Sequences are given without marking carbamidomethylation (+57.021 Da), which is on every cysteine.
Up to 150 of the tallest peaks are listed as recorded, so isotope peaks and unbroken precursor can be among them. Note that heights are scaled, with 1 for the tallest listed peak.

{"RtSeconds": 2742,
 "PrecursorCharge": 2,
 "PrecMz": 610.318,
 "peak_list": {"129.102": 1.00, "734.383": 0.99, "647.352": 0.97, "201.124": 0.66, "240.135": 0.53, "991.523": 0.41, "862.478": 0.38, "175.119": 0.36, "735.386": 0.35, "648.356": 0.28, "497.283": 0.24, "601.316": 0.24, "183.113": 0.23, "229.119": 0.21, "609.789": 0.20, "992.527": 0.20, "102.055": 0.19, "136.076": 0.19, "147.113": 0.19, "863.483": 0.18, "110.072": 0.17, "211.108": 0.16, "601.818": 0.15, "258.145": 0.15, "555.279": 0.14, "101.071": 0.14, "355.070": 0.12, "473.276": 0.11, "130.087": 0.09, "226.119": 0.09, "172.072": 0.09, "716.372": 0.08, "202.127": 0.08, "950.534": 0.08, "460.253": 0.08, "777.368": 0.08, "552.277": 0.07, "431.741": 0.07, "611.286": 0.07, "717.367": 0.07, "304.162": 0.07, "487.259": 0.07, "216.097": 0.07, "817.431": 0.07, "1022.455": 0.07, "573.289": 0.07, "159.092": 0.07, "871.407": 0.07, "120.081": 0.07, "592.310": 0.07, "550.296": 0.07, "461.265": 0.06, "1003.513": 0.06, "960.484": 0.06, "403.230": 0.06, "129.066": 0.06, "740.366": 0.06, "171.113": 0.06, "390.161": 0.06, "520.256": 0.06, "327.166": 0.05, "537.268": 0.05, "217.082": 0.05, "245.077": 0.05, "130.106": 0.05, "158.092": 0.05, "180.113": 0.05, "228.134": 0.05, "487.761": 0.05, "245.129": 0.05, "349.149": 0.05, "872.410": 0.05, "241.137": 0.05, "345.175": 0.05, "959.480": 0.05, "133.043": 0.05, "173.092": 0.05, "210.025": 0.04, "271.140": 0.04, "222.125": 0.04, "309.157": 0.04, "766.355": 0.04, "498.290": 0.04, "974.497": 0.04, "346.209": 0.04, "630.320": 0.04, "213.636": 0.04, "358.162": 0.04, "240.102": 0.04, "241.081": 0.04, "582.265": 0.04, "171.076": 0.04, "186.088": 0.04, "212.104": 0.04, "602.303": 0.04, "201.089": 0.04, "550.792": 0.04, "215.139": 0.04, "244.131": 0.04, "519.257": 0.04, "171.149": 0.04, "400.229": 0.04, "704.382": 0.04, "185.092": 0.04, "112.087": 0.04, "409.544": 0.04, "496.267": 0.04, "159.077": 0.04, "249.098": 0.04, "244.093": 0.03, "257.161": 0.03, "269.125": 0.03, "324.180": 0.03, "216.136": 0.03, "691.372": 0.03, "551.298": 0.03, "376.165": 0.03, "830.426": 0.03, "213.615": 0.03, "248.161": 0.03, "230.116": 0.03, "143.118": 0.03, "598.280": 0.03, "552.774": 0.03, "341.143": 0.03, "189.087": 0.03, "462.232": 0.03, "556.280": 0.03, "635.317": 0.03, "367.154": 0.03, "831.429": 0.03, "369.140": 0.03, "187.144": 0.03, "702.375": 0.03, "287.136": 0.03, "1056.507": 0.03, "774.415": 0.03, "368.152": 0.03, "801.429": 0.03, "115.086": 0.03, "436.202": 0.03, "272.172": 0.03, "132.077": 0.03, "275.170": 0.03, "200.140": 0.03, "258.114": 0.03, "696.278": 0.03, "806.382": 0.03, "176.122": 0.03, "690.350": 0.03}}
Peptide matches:
- EVEKSPFVER | secure
Mods: none
Chemical formula: C54H86N14O18
Calculated monoisotopic mass: 1218.6245 Da
Matched intensity: 54%
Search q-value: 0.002
Termini: one end was not made by the enzyme
Residues whose order the peaks leave open: E1-V2
Peaks accounted for:
175.119	y1+
304.162	y2+
403.230	y3+
550.296	y4+
647.352	y5+
324.180	y5++
734.383	y6+
862.478	y7+
431.741	y7++
991.523	y8+
496.267	y8++
229.119	b2+
358.162	b3+
573.289	b5+
158.092	y1-NH3+
287.136	y2-NH3+
630.320	y5-NH3+
716.372	y6-H2O+
974.497	y8-NH3+
487.259	y8-H2O++
211.108	b2-H2O+
555.279	b5-H2O+
102.055	a1+
201.124	a2+
601.316	precursor-H2O++
185.092	int(SP)
216.136	int(KS)
240.135	int(EK-H2O)
245.129	int(PF)
258.145	int(EK)
327.166	int(EKS-H2O)
345.175	int(EKS)
460.253	int(KSPF)
112.087	imm. R-NH3
120.081	imm. F
176.122	y1+ 13C
202.127	a2+ 13C
241.137	int(EK-H2O) 13C
487.761	y8-H2O++ 13C
551.298	y4+ 13C
556.280	b5-H2O+ 13C
601.818	precursor-H2O++ 13C
648.356	y5+ 13C
735.386	y6+ 13C
863.483	y7+ 13C
992.527	y8+ 13C

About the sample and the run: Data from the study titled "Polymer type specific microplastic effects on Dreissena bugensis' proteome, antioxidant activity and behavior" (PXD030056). The analysed material came from Dreissena rostriformis bugensis. Recorded for this sample: material: digestive gland. Protein digestion was performed with trypsin. The peptides were measured on Q Exactive HF-X.